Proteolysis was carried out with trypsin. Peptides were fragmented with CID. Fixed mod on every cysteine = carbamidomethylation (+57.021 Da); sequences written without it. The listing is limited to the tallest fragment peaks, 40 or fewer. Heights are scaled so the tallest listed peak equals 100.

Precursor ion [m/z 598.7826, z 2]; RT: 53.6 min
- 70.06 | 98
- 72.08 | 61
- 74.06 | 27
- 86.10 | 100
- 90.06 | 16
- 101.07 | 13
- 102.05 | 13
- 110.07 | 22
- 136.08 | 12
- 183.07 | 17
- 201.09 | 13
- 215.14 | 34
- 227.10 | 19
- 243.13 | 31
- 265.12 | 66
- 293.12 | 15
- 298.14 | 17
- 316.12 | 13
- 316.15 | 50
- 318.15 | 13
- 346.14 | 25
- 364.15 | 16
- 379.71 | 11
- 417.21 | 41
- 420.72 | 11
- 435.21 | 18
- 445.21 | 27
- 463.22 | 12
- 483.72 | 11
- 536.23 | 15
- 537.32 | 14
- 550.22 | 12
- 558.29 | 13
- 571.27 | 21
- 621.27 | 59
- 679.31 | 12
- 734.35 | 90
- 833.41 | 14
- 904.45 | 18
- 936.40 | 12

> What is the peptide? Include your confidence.
EYAVLADEMR
Confidence in the match: very high, 99%
Alternatives: n/a

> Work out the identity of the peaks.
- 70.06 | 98 none
- 72.08 | 61 V immonium
- 74.06 | 27 none
- 86.10 | 100 L/I immonium
- 90.06 | 16 none
- 101.07 | 13 none
- 102.05 | 13 a1
- 110.07 | 22 none
- 136.08 | 12 Y immonium
- 183.07 | 17 none
- 201.09 | 13 none
- 215.14 | 34 none
- 227.10 | 19 none
- 243.13 | 31 none
- 265.12 | 66 a2
- 293.12 | 15 b2
- 298.14 | 17 none
- 316.12 | 13 internal ADE
- 316.15 | 50 none
- 318.15 | 13 none
- 346.14 | 25 b3-H2O
- 364.15 | 16 b3
- 379.71 | 11 none
- 417.21 | 41 y7 2+
- 420.72 | 11 none
- 435.21 | 18 none
- 445.21 | 27 b4-H2O
- 463.22 | 12 b4
- 483.72 | 11 none
- 536.23 | 15 none
- 537.32 | 14 none
- 550.22 | 12 y4
- 558.29 | 13 b5-H2O
- 571.27 | 21 none
- 621.27 | 59 y5
- 679.31 | 12 none
- 734.35 | 90 y6
- 833.41 | 14 y7
- 904.45 | 18 y8
- 936.40 | 12 none

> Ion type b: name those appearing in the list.
b2, b3 and b4.

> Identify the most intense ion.
The ion L/I immonium gives the peak at m/z 86.10; it corresponds to the immonium ion of leucine or isoleucine.

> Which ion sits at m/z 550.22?
The ion y4 accounts for m/z 550.22: the last 4 residues (DEMR), charge 1+.

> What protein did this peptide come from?
Hemerythrin HHE cation binding region (HFX_5144, I3R9R8), residues 126 to 135; the same sequence is also encoded elsewhere (other genes: 3).